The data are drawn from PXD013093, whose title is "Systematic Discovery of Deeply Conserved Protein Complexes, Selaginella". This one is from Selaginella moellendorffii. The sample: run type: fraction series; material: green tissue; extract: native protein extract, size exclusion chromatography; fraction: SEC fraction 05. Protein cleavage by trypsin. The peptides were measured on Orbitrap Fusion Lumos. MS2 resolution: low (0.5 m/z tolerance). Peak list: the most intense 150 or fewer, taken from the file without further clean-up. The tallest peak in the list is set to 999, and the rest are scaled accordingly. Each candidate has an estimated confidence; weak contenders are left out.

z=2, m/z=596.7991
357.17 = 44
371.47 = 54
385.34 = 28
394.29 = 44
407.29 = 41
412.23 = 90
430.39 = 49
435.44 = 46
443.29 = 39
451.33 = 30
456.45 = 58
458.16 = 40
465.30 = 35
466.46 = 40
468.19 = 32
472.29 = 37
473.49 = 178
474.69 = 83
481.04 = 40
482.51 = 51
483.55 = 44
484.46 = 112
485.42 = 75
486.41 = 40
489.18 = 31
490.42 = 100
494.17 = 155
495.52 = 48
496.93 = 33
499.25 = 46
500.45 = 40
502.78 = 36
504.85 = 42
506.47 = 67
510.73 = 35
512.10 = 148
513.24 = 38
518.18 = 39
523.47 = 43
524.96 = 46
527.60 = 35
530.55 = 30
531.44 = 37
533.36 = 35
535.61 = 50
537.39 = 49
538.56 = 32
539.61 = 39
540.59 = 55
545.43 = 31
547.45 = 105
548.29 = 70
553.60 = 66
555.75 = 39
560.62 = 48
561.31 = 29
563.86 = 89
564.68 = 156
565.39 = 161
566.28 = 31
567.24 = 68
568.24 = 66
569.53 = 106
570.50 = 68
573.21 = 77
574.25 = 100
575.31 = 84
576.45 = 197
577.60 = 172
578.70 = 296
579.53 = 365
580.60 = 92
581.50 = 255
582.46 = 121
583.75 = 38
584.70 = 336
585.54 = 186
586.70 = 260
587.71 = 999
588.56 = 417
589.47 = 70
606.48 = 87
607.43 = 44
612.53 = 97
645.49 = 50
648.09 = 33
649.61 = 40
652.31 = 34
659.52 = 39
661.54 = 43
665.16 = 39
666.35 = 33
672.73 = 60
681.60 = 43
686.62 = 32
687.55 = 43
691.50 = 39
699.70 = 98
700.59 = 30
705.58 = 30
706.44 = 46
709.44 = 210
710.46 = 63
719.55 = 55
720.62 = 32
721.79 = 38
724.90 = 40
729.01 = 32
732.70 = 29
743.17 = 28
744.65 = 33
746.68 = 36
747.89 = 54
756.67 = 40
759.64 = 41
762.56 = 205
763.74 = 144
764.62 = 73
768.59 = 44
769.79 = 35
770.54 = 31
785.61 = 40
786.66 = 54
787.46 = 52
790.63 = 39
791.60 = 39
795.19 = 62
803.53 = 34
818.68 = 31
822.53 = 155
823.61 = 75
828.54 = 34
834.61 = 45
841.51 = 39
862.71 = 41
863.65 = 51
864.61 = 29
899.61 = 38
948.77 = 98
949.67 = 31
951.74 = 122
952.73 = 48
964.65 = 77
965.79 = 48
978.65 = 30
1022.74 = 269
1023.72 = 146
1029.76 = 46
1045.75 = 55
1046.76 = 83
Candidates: {"VAAELQSSMEK": "99%"}
Elemental formula: C49H85N13O19S | Precursor mass error: +2.6 ppm | Share of listed intensity explained: 28% | Backbone bonds with an ion: 9 of 10 | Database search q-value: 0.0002 | Protein: NAB domain-containing protein (SELMODRAFT_183345, D8SWH7) | Residues: 215-225 | Species: Selaginella moellendorffii | Residues the ladder does not order: M9-E10
Assigned peaks: y3 407.29; b5 484.46; y4 494.17; y9²⁺ 512.10; y10²⁺ 547.45; y5 581.50; y5 isotope 582.46; prec-H2O²⁺ 587.71; b6 612.53; b7 699.70; b7 isotope 700.59; y6 709.44; y6 isotope 710.46; y7 822.53; y7 isotope 823.61; y8 951.74; y8 isotope 952.73; y9 1022.74; y9 isotope 1023.72; b10 1046.76